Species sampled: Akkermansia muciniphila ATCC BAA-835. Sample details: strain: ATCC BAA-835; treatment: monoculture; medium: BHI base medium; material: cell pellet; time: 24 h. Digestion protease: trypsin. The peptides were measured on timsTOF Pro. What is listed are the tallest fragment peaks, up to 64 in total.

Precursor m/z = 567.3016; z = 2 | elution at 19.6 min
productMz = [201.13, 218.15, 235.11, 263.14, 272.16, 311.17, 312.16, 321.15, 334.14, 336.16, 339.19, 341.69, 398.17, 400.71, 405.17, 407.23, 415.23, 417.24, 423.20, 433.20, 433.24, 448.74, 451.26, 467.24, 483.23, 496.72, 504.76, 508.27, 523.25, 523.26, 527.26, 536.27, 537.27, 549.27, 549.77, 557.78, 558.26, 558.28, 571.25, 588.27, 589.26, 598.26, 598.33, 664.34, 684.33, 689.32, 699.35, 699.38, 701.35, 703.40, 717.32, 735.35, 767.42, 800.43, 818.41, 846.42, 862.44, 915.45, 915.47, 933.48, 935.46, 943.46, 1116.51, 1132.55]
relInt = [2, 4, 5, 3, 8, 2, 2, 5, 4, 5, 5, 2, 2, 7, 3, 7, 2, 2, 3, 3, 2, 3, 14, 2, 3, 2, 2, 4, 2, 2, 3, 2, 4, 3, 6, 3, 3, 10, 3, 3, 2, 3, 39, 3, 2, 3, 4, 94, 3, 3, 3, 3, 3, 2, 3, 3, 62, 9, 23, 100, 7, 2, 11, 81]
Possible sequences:
- SIAYTFLYR	0.99
PTMs: none | Precursor mass error: -2.7 ppm | Bond coverage: 5 of 8 | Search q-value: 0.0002 | From protein: Phenylalanine--tRNA ligase beta subunit (pheT, B2UP38) | Position in protein: 799-807 | Organism: Akkermansia muciniphila | Measured neutral mass: 1132.589 Da
Peak identities:
| m/z | ion |
|---|---|
| 201.13 | b2+ |
| 235.11 | int AY |
| 272.16 | b3+ |
| 321.15 | y2-NH3+ |
| 451.26 | y3+ |
| 467.24 | y7++ |
| 508.27 | a5+ |
| 536.27 | b5+ |
| 598.33 | y4+ |
| 699.38 | y5+ |
| 862.44 | y6+ |
| 915.47 | y7-H2O+ |
| 933.48 | y7+ |